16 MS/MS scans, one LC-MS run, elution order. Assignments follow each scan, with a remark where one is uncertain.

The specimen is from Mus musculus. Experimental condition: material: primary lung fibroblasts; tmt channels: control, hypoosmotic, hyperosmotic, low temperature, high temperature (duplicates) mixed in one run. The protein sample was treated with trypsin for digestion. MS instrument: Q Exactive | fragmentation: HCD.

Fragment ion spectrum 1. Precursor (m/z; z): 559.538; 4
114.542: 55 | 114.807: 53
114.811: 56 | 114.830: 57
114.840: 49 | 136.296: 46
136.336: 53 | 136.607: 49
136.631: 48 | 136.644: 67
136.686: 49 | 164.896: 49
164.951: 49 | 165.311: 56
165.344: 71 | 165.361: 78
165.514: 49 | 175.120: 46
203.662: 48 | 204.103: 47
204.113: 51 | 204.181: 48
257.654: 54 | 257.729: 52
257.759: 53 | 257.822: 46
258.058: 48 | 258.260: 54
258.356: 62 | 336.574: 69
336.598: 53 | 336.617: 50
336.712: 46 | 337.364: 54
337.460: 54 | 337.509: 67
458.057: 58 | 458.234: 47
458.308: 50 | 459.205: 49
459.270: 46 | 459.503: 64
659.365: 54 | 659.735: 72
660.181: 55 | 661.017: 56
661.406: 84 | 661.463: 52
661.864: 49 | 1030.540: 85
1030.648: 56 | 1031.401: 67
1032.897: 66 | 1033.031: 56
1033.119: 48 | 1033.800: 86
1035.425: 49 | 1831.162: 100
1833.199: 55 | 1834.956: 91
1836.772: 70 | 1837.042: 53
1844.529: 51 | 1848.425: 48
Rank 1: none found

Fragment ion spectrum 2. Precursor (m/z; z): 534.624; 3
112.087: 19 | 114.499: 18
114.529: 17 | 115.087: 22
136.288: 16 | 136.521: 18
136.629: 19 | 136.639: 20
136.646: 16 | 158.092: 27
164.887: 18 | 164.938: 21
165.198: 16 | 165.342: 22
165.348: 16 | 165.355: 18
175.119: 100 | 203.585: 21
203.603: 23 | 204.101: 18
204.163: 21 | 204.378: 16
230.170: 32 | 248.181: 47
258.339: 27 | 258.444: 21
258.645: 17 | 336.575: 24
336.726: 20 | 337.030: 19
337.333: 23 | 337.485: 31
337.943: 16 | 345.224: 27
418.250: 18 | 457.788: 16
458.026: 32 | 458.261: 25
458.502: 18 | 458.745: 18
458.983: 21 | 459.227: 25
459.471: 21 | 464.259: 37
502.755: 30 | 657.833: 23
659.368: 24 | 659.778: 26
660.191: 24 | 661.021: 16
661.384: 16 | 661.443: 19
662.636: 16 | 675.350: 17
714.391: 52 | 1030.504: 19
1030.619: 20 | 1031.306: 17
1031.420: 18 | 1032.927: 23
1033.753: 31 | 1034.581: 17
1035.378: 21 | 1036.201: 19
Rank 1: [+229.1629]-TSQEGRPNQSLR
Match confidence: 0.65
Lower-ranked matches: something else, probability 0.35
Peak labels:
175.119,y1
714.391,y6
464.259,y8^2+
230.170,whole tag
158.092,y1-NH3
657.833,b10^2+
112.087,immonium R-NH3
418.250,b2
675.350,b4

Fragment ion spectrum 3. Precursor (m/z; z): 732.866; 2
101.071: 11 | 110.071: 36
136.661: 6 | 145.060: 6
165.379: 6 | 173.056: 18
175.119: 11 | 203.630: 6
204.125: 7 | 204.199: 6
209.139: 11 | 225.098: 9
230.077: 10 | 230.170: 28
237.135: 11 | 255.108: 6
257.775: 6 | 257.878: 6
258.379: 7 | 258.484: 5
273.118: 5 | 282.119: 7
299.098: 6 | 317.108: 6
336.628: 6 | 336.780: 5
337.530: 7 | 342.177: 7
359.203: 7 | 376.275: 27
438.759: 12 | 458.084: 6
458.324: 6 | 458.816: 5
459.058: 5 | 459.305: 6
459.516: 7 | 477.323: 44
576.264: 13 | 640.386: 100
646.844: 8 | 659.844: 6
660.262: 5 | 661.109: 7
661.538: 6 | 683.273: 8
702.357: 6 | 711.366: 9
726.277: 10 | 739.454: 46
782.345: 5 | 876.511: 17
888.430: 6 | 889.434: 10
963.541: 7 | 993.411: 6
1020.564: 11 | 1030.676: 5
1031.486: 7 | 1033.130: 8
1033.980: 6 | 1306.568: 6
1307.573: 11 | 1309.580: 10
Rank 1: none found

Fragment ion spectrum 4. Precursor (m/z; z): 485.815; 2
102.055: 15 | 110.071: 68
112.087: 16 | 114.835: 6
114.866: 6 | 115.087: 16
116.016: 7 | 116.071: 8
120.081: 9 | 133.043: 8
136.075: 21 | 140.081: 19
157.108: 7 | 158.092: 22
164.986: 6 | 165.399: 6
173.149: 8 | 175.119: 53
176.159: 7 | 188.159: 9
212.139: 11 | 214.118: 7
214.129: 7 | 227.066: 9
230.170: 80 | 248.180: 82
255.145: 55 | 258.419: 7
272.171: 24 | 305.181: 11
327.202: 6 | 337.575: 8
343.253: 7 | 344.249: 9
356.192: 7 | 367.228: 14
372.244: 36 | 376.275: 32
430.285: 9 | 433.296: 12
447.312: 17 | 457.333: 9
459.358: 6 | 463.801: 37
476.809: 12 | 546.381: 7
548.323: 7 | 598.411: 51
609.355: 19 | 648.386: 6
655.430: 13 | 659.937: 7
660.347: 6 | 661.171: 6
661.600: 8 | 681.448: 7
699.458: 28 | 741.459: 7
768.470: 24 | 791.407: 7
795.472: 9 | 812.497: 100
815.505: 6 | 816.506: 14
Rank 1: unidentified

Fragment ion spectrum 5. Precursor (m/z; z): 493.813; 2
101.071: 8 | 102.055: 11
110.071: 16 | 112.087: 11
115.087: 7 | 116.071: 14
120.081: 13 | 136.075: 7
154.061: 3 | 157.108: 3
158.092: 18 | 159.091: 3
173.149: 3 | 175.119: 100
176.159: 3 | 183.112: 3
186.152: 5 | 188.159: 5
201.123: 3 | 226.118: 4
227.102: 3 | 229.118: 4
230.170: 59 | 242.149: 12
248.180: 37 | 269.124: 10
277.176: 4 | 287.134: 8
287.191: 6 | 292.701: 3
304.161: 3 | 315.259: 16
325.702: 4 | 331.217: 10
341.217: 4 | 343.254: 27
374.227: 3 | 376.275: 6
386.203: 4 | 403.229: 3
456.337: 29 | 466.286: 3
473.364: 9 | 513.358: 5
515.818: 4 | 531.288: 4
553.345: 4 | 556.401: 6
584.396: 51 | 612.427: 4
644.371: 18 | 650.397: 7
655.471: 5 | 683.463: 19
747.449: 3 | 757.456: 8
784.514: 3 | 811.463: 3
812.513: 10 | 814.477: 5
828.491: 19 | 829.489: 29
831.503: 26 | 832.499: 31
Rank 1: unidentified

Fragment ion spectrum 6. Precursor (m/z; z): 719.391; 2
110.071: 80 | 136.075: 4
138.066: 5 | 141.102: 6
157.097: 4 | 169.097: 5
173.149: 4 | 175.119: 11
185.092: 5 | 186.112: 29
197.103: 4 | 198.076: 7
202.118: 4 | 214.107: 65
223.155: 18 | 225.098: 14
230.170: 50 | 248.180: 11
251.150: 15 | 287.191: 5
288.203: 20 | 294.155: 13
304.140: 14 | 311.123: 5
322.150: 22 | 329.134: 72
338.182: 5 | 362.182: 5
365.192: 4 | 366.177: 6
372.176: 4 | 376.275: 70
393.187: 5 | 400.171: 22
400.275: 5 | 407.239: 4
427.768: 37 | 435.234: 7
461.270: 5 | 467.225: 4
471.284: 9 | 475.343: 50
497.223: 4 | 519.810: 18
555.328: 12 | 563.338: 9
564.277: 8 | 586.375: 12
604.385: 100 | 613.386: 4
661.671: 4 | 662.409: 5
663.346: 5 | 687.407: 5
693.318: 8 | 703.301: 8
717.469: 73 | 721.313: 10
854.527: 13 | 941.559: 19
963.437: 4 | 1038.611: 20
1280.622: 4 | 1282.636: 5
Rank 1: unassigned

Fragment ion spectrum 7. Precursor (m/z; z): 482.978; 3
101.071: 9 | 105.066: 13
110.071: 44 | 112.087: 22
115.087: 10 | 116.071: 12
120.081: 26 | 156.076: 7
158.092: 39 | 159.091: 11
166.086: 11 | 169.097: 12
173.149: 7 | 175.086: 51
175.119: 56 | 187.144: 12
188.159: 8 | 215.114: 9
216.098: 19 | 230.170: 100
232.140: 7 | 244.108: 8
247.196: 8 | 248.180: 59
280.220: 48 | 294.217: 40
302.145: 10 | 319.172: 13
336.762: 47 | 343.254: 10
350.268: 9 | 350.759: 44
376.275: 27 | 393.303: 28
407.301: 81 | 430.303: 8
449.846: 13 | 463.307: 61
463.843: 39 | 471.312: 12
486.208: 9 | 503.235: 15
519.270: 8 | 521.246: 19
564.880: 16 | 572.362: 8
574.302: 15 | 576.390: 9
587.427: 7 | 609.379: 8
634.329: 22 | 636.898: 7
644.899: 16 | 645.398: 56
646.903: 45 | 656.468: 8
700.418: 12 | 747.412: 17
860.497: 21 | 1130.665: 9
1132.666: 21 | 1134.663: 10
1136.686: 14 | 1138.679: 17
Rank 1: no peptide assigned

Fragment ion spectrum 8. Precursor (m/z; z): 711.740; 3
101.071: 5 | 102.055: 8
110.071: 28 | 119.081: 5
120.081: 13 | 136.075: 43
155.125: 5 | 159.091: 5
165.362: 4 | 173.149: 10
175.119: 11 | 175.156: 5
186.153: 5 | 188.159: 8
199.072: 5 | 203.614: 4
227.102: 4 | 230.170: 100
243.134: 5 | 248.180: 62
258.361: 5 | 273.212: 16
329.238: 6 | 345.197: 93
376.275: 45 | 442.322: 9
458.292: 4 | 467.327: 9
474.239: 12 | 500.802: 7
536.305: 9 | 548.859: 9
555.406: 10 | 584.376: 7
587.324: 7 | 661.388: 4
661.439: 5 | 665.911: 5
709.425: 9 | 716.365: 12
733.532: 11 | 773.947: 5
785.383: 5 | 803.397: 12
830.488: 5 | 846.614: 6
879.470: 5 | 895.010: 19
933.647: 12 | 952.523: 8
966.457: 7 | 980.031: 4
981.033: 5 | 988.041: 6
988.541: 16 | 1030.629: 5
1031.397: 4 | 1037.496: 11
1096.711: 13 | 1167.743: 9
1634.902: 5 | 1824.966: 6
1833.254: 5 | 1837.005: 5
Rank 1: none found

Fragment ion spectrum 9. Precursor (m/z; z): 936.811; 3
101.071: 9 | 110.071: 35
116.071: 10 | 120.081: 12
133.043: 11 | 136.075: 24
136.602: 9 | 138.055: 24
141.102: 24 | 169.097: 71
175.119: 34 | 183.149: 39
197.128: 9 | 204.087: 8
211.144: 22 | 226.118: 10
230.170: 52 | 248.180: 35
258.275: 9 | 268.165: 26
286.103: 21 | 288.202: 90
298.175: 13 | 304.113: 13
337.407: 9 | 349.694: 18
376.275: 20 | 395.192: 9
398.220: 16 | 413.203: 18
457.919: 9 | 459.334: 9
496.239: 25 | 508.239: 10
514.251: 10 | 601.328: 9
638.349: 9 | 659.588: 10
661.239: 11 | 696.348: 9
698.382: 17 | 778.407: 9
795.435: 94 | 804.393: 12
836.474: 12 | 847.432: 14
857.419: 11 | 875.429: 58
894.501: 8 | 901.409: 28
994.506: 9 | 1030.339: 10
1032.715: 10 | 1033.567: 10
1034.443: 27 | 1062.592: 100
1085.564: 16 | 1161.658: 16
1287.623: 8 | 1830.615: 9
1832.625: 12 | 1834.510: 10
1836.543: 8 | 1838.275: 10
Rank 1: no reliable match

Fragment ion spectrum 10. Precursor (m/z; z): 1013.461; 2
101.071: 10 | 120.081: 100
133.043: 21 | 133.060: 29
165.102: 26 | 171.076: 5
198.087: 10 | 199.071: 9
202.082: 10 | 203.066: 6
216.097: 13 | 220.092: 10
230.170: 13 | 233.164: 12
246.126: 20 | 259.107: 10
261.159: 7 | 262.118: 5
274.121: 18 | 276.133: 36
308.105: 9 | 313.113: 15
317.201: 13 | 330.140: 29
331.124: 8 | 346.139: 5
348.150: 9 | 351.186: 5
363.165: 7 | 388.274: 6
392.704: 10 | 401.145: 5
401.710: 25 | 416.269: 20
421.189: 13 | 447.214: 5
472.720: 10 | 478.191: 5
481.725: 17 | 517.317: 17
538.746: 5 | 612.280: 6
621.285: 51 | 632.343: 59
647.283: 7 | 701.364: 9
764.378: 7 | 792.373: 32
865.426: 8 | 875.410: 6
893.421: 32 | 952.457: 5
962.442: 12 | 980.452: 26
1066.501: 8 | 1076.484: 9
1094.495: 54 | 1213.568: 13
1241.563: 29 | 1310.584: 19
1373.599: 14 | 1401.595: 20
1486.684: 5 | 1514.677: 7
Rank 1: not identified

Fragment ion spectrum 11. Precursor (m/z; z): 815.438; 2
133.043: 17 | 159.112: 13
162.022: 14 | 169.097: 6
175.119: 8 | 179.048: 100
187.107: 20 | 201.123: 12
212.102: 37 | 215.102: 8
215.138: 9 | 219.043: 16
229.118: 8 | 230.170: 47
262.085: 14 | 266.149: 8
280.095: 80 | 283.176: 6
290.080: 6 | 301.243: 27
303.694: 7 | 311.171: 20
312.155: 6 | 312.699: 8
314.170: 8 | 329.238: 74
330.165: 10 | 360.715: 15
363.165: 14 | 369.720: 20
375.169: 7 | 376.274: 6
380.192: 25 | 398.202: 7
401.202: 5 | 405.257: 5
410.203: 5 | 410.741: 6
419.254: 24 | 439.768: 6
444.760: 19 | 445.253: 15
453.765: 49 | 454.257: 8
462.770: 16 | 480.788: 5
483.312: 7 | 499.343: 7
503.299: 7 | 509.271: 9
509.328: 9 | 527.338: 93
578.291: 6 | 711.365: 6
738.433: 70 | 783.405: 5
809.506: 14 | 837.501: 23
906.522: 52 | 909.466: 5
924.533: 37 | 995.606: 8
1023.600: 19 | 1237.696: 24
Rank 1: no peptide assigned

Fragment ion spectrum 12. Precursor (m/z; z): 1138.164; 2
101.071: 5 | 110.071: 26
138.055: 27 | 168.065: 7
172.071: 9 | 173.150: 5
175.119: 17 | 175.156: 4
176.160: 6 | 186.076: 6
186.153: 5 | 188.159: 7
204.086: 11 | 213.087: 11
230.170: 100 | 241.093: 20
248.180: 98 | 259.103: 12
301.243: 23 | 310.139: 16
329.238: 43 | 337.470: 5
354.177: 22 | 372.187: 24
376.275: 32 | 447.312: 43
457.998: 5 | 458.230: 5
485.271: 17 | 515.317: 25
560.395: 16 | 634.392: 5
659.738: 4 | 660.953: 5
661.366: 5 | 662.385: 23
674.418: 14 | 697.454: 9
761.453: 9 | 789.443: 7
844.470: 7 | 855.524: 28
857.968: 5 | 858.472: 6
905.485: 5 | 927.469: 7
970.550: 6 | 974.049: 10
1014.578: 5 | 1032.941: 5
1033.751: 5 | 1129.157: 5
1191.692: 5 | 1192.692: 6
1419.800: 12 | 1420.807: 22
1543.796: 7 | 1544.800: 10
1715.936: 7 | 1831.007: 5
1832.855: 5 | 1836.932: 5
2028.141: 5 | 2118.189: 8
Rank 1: no confident match

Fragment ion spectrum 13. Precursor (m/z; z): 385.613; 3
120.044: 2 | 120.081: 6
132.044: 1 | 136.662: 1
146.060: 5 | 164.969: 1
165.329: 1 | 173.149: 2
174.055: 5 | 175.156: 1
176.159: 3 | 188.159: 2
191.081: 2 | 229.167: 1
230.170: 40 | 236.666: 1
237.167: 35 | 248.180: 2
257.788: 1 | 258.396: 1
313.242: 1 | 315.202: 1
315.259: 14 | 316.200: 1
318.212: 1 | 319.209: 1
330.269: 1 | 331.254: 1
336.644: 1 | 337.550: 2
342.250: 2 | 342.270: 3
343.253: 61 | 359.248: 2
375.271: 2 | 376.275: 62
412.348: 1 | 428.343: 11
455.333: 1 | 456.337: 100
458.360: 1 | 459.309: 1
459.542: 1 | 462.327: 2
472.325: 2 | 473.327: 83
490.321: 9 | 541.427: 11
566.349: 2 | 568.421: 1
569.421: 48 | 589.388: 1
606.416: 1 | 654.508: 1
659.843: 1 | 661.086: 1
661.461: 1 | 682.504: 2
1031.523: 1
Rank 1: unidentified

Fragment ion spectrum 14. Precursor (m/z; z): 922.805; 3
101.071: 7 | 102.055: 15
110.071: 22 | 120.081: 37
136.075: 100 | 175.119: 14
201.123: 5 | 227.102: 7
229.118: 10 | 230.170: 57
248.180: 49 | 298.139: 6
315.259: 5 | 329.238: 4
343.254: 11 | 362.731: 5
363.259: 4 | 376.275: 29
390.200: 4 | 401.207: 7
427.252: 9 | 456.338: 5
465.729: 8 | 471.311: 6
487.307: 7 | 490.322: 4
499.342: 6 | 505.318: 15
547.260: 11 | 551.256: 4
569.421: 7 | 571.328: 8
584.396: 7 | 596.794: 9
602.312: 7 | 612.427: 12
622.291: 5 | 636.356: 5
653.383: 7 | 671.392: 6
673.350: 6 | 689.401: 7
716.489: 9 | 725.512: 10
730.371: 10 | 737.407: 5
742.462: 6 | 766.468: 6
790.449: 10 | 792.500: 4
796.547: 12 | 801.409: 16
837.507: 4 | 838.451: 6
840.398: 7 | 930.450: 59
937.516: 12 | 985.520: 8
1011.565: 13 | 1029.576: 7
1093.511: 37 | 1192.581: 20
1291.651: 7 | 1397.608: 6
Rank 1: not identified

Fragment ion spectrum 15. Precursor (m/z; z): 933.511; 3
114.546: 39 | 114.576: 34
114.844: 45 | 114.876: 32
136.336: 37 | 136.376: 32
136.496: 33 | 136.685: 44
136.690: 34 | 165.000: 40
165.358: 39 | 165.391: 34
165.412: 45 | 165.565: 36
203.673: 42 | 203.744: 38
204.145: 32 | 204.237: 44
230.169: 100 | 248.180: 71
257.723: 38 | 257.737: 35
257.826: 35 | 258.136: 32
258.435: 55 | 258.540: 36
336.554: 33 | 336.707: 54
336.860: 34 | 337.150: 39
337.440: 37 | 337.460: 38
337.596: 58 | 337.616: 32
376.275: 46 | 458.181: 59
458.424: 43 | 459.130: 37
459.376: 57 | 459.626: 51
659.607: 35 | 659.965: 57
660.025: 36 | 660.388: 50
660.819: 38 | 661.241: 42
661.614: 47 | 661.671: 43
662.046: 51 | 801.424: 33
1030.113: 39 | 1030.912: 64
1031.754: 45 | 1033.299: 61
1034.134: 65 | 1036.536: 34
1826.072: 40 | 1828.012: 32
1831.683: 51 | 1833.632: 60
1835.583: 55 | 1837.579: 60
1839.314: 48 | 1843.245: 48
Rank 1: unknown

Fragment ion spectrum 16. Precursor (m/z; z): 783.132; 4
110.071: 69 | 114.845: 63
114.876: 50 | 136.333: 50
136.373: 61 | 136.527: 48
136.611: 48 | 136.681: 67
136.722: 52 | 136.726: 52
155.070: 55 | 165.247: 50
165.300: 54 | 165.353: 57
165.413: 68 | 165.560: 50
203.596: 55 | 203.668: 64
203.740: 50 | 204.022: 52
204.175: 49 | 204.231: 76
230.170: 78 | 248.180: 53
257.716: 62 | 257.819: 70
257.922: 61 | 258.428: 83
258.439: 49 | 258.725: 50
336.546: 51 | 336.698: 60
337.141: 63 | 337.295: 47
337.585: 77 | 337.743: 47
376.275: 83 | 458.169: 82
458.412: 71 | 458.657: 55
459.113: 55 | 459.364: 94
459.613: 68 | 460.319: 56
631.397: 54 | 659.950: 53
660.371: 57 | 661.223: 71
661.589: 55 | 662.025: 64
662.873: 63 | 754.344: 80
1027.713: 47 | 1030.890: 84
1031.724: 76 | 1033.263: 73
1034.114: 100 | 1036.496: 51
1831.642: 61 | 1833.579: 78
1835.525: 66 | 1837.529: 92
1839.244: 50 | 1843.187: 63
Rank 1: no confident match